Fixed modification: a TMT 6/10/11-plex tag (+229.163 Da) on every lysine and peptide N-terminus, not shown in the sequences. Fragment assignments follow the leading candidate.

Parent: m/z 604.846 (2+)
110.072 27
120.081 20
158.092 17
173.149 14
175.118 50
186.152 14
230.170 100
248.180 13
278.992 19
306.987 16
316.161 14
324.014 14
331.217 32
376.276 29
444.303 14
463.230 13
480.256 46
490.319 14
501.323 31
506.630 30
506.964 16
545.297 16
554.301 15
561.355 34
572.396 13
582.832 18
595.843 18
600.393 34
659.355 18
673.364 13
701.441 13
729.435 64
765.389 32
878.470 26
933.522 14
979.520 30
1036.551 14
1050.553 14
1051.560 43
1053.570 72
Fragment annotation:
120.081,Imm-F
158.092,y(1)-NH3
175.118,y(1)
230.170,tag ion
316.161,y(3)-NH3
331.217,b(1)
444.303,b(2)
463.230,y(4)-NH3
480.256,y(4)
501.323,b(3)
572.396,a(4)
595.843,p-H2O++
600.393,b(4)
701.441,a(5)
729.435,b(5)
765.389,y(7)
878.470,y(8)
933.522,b(7)
Putative peptide: TIGVEFGTR
Probability: 0.99
Mods: only the fixed ones | Formula: C51[13C]4H90N13[15N]O16 | Theoretical neutral mass: 1207.6764 Da | Intensity explained: 53% | Cleavages seen: 7 of 8 | Protein match: Ras-related protein Rab-14 (RAB14, A0A8I3NXU2) | Cleavage: one end was not made by the enzyme | Residues the ladder does not order: F6-G7

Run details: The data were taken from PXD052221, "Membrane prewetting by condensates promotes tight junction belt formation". Sample organism: Canis lupus familiaris. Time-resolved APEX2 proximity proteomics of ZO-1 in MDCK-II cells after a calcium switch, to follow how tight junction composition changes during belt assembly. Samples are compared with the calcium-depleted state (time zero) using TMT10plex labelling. Conditions of this sample: strain: MDCK-II. Proteins were cut into peptides with trypsin. Mass spectrometer used: Orbitrap Fusion Lumos.